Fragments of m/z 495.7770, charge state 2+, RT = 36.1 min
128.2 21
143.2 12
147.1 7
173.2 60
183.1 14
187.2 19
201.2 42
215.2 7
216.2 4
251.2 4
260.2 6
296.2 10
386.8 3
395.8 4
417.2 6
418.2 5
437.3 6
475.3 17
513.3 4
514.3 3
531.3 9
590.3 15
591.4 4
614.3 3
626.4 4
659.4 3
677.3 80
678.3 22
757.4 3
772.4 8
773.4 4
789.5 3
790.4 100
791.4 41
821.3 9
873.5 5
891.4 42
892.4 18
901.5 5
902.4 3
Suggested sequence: VTLSDSQIK (prob. 99%)
Modified residues: none | Precursor error: +0.1 ppm | Bonds covered: 7 of 8 | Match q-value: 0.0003 | Source protein: Apolipoprotein B-100 (apoba, A0A8N7T7N7) | Organism: Danio rerio | Precursor neutral mass: 989.539 Da
Peak labels:
147.1,y1
260.2,y2
475.3,y4
590.3,y5
677.3,y6
790.4,y7
395.8,y7^2
891.4,y8
201.2,b2
659.4,y6-H2O
772.4,y7-H2O
873.5,y8-H2O
437.3,y8-H2O^2
183.1,b2-H2O
296.2,b3-H2O
173.2,a2
591.4,y5 13C
678.3,y6 13C
791.4,y7 13C
892.4,y8 13C

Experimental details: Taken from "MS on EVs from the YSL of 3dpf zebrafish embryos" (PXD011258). This sample is of Danio rerio origin. Sample details: material: extracellular vesicles. The protein sample was treated with trypsin for digestion. The fragmentation method was HCD, and the measurements were made on LTQ Orbitrap. Fragment masses are of low resolution, good to about 0.5 m/z.